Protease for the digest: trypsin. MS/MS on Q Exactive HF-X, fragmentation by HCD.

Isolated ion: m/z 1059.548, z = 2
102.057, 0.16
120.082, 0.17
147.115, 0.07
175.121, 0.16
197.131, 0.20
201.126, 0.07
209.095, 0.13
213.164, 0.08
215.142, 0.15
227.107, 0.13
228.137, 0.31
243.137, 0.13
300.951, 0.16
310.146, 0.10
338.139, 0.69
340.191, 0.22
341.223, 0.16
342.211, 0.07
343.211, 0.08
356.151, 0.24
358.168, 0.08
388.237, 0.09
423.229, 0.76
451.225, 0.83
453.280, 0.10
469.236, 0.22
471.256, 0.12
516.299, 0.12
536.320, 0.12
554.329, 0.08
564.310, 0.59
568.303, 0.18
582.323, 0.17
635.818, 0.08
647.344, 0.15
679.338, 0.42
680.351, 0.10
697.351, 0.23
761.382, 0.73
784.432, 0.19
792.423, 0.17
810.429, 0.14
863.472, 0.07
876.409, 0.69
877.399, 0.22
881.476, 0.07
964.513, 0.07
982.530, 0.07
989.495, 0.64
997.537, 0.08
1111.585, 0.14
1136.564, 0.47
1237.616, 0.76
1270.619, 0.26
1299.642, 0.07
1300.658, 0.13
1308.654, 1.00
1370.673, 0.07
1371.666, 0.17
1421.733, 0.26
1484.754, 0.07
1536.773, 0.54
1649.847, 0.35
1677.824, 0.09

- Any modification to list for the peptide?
  Yes. On the peptide: deamidation on N12.

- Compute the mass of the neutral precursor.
  The value is 2117.081 Da, the product of (m/z − 1.00728) and 2.

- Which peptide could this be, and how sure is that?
  EPEIIDIATFLN(+0.98)NMGANVR
Conf.: 98%

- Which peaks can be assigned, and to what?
  175.121  y1
388.237  y3
516.299  y5
647.344  y6
761.382  y7
876.409  y8
989.495  y9
1136.564  y10
1237.616  y11
1308.654  y12
1421.733  y13
1536.773  y14
1649.847  y15
227.107  b2
356.151  b3
469.236  b4
582.323  b5
697.351  b6
810.429  b7
881.476  b8
982.530  b9
209.095  b2-18
338.139  b3-18
451.225  b4-18
564.310  b5-18
679.338  b6-18
792.423  b7-18
863.472  b8-18
964.513  b9-18
1111.585  b10-18
102.057  a1
554.329  a5
215.142  int. EI-28
243.137  int. EI
340.191  int. PEI
453.280  int. PEII
568.303  int. PEIID
120.082  immonium F

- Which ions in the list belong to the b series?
  b2, b3, b4, b5, b6, b7, b8 and b9.